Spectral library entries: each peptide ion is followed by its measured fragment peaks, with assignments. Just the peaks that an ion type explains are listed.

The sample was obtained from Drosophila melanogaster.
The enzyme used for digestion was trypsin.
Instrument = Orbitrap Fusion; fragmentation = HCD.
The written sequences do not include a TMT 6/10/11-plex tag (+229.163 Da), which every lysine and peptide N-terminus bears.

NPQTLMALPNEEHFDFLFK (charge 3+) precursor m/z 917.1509
120.081 12 imm F
212.103 25 int PN
226.118 11 int PQ
230.170 100 cleaved tag
249.097 6 int EH-H2O
257.139 11 int HF-CO
267.108 9 int EH
285.134 9 int HF
316.217 21 a(1)
327.166 12 int PQT
341.145 25 int PNE
344.212 70 b(1)
376.275 79 y(1)
400.161 10 int HFD
470.187 22 int PNEE
523.343 64 y(2)
547.229 7 int HFDF
569.323 23 b(3)
591.828 7 y(7)++
607.245 12 int PNEEH
636.427 35 y(3)
642.377 7 a(4)
652.360 20 b(4)-H2O
670.371 52 b(4)
755.460 9 a(5)
765.444 10 b(5)-H2O
783.455 65 b(5)
783.496 54 y(4)
826.419 10 y(11)++
826.919 11 y(11)++ iso1
898.522 57 y(5)
914.495 57 b(6)
957.537 6 a(7)
985.532 96 b(7)
1045.590 54 y(6)
1070.618 6 a(8)
1098.615 60 b(8)
1182.650 15 y(7)
1183.650 16 y(7) iso1
1651.827 12 y(11)
1652.834 14 y(11) iso1
Certainty: 0.99

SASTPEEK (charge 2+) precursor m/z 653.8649
230.170 100 cleaved tag
289.207 8 a(1)
317.201 14 b(1)
360.243 5 a(2)
376.275 61 y(1)
388.238 9 b(2)
475.270 14 b(3)
505.317 10 y(2)
548.323 9 a(4)
558.307 5 b(4)-H2O
576.318 18 b(4)
644.861 6 p-H2O++
731.412 33 y(4)
802.412 5 b(6)
832.461 5 y(5)
919.494 7 y(6)
931.456 6 b(7)
990.530 6 y(7)
Certainty: 0.99

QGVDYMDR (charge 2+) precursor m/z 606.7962
136.076 17 imm Y
158.092 10 y(1)-NH3
175.119 79 y(1)
230.170 39 cleaved tag
247.074 3 int MD
251.102 4 int DY-CO
267.116 5 int YM-CO
272.124 4 int GVD
273.119 16 y(2)-NH3
279.097 4 int DY
290.146 5 y(2)
295.111 2 int YM
330.233 15 a(1)
358.228 21 b(1)
404.159 8 y(3)-NH3
410.138 3 int DYM
415.250 15 b(2)
421.186 4 y(3)
486.323 10 a(3)
514.318 15 b(3)
567.223 5 y(4)-NH3
584.249 82 y(4)
597.791 3 p-H2O++
598.284 5 p-NH3++
612.319 3 b(4)-NH3
629.345 100 b(4)
682.250 4 y(5)-NH3
699.276 6 y(5)
764.414 8 a(5)
792.409 30 b(5)
798.345 3 y(6)
838.339 2 y(7)-NH3
855.366 21 y(7)
895.455 3 a(6)
923.450 7 b(6)
1038.484 15 b(7)
Certainty: 0.99

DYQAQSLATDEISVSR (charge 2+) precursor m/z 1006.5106
158.092 7 y(1)-NH3
175.119 33 y(1)
230.170 51 cleaved tag
245.124 17 y(2)-NH3
262.150 14 y(2)
345.196 100 b(1)
346.124 7 int TDE
361.218 8 y(3)
448.250 17 y(4)
480.264 31 a(2)
508.259 45 b(2)
561.334 35 y(5)
608.323 27 a(3)
636.318 83 b(3)
672.366 10 y(6)-H2O
679.360 14 a(4)
690.377 98 y(6)
707.355 41 b(4)
805.404 10 y(7)
807.418 13 a(5)
835.413 44 b(5)
904.435 15 b(6)-H2O
906.452 14 y(8)
922.445 35 b(6)
977.488 22 y(9)
997.503 7 p-H2O++
998.002 22 p-NH3++
1017.518 9 b(7)-H2O
1035.529 19 b(7)
1090.573 12 y(10)
1106.565 16 b(8)
1177.603 24 y(11)
1178.606 24 y(11) iso1
1288.646 8 y(12)-NH3
1305.666 12 y(12)
1306.669 14 y(12) iso1
1322.640 14 b(10)
1323.642 16 b(10) iso1
1376.699 22 y(13)
1377.701 26 y(13) iso1
1451.681 8 b(11)
1452.685 9 b(11) iso1
1487.735 7 y(14)-NH3
1504.756 7 y(14)
1505.760 10 y(14) iso1
1667.820 13 y(15)
Certainty: 0.99

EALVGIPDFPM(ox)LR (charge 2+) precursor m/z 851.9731
120.081 11 imm F
158.092 5 y(1)-NH3
175.119 22 y(1)
230.170 85 cleaved tag
288.202 6 y(2)
331.217 16 a(1)
359.212 29 b(1)
360.155 4 int PDF
402.254 9 a(2)
430.249 44 b(2)
468.292 9 y(4)-CH4SO
515.264 4 y(4)-NH3
515.338 14 a(3)
543.333 52 b(3)
614.406 6 a(4)
615.360 100 y(5)-CH4SO
642.401 33 b(4)
679.358 16 y(5)
699.422 69 b(5)
784.511 16 a(6)
812.506 48 b(6)
819.973 72 p-CH4SO++
827.440 22 y(7)-CH4SO
891.436 4 y(7)
940.524 4 y(8)-CH4SO
997.545 26 y(9)-CH4SO
1024.586 28 b(8)
1096.612 14 y(10)-CH4SO
1143.659 4 a(9)
1171.652 5 b(9)
1209.699 7 y(11)-CH4SO
1280.733 13 y(12)-CH4SO
Certainty: 0.99

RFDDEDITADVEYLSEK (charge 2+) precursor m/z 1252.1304
230.170 81 cleaved tag
376.275 69 y(1)
386.270 26 b(1)
505.317 25 y(2)
505.340 3 a(2)
533.339 6 b(2)
592.349 53 y(3)
631.338 16 b(3)-NH3
648.365 60 b(3)
704.331 14 b(10)++
705.433 27 y(4)
745.383 3 b(4)-H2O
746.365 18 b(4)-NH3
753.866 4 b(11)++
763.392 100 b(4)
818.387 13 b(12)++
868.496 26 y(5)
892.435 16 b(5)
989.448 6 b(6)-H2O
990.435 26 b(6)-NH3
997.539 17 y(6)
1007.461 99 b(6)
1096.607 42 y(7)
1103.517 7 b(7)-NH3
1120.544 3 b(7)
1204.566 3 b(8)-NH3
1211.633 11 y(8)
1243.125 9 p-H2O++
1243.623 23 p-NH3++
1275.613 2 b(9)-NH3
1292.631 6 b(9)
1383.717 8 y(10)
1390.622 10 b(10)-NH3
1407.655 58 b(10)
1496.802 19 y(11)
1607.770 6 a(12)
1618.744 3 b(12)-NH3
1635.762 10 b(12)
1740.863 7 y(13)
1855.902 3 y(14)
Certainty: 0.99